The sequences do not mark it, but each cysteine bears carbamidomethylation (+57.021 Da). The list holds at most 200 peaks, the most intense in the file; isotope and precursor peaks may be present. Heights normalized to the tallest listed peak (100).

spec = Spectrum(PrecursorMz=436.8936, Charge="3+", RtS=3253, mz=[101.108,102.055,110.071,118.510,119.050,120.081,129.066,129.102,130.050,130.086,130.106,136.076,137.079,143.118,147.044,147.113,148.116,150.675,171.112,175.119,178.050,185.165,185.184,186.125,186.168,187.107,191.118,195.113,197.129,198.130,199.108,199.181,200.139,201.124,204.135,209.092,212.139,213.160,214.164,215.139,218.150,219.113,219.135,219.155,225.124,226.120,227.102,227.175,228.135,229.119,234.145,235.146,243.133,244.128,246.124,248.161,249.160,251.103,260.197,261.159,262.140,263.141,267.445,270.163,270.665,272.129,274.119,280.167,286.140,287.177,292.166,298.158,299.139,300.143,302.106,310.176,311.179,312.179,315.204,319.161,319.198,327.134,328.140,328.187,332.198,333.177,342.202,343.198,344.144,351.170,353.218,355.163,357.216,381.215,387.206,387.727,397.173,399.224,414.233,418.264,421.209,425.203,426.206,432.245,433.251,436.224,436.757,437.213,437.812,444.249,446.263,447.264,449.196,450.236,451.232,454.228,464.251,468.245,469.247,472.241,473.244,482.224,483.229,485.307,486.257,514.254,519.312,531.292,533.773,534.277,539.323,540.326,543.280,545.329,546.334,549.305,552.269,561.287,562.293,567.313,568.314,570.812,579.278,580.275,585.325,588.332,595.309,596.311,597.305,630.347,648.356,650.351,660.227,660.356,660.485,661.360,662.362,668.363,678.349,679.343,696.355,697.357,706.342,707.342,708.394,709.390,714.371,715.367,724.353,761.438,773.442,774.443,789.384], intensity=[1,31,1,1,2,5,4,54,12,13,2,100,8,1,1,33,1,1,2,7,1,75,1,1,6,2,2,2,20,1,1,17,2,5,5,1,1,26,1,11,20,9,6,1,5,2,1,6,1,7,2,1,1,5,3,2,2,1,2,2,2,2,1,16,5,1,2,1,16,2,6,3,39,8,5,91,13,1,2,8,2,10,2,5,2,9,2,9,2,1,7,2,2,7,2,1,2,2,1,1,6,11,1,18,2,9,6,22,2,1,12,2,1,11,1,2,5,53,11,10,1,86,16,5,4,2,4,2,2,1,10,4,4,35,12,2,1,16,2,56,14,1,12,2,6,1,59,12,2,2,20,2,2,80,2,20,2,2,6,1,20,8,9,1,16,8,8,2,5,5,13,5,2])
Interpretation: EIKDVELGDYK
P(correct): 99%
Other possibilities: none found
Elemental formula: C58H93N13O21 | Monoisotopic mass: 1307.6609 Da | Mass error: -1.5 ppm | Backbone bonds with an ion: 8 of 10 | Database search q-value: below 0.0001 | Protein match: Large ribosomal subunit protein uL3 (rplC, A0A3Q8CWZ4) | Residues: 83-93 | Neutral mass: 1307.659 Da
What each peak is: imm. K 101.11; a1 102.06; y1-H2O 129.10; y1-NH3 130.09; y1-H2O isotope 130.11; imm. Y 136.08; imm. Y isotope 137.08; int LG-CO 143.12; y1 147.11; y1 isotope 148.12; int LG 171.11; int VE-CO 201.12; a2 215.14; b2-H2O 225.12; int VE 229.12; b2 243.13; int KD 244.13; int LGD 286.14; y2-H2O 292.17; y5^2+ 298.16; y2 310.18; y2 isotope 311.18; y2 2nd isotope 312.18; int VEL 342.20; int KDV 343.20; int DVE 344.14; b3-H2O 353.22; int IKD 357.22; int VELG 399.22; b7^2+ 414.23; y3 425.20; b4-H2O 468.25; b4-H2O isotope 469.25; int KDVE 472.24; int KDVE isotope 473.24; y4 482.22; y4 isotope 483.23; b4 486.26; y9^2+ 533.77; y9^2+ isotope 534.28; b5-H2O 567.31; b5-H2O isotope 568.31; b5 585.33; y5 595.31; y5 isotope 596.31; b6-H2O 696.36; b6-H2O isotope 697.36; y6-H2O 706.34; y6-H2O isotope 707.34; b6 714.37; b6 isotope 715.37; y6 724.35
Apparently also in the isolation window: YYVLDAK [z=2] - y2 218.15; b2 327.13; y3 333.18; b3 426.21; y4 446.26; y5 545.33; y6 708.39

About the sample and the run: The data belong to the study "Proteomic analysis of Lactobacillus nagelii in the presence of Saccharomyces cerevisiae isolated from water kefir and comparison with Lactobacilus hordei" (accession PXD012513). Sample conditions: organism: Liquorilactobacillus hordei; strain: TMW 1.1822; material: whole culture cells; treatment: none (single culture); time: 10 hour; medium: water kefir medium. The sample was digested using trypsin. The fragmentation method was HCD, and the measurements were made on Q Exactive HF.